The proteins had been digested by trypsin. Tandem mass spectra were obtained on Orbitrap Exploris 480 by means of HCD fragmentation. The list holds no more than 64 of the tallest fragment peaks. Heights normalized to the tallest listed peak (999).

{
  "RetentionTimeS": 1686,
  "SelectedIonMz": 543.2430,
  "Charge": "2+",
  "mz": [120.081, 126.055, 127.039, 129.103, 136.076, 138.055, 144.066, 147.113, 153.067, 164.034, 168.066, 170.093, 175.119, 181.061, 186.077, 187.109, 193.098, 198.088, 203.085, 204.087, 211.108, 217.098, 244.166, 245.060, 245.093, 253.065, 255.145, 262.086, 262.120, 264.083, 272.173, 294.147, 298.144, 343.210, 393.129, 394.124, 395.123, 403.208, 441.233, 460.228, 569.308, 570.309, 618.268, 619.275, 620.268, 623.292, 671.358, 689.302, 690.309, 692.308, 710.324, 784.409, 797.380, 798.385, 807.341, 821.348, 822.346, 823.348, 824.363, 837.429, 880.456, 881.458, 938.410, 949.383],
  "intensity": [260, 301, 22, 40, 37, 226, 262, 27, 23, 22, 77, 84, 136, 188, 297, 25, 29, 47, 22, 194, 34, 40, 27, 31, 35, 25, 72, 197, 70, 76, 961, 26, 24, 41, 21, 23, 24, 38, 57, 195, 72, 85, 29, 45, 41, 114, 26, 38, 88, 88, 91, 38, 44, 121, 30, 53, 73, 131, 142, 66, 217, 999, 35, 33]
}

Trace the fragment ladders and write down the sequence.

The neutral mass calculated from the precursor m/z 543.2430 and charge 2+ is 1084.471 Da.

y ions in order from the C-terminus, measured from water plus a proton (19.018):
y1 175.119: +156.101 = R
y ion 403.208: +228.089 = possibly M + P, or N + N (order not shown)
y ion 460.228: +57.020 = G
y ion 623.292: +163.064 = Y
y ion 710.324: +87.032 = S
y ion 824.363: +114.039 = N
y ion 938.410: +114.047 = N
Mass difference, last y ion to MH+: 147.07 = F

Putting the steps together: FNNSYG[228.089]R. This is not a full sequence.

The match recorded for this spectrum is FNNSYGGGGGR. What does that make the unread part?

GGGG accounts for the 228.089 gap (calc. 228.086).
Calculated mass 1084.469 Da; observed 1084.471 Da.

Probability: 0.99
Explained peaks:
120.081,immonium F
136.076,immonium Y
175.119,y1
245.093,b2-NH3
262.120,b2
403.208,y5
460.228,y6
623.292,y7
692.308,y8-H2O
710.324,y8
807.341,y9-NH3
824.363,y9
938.410,y10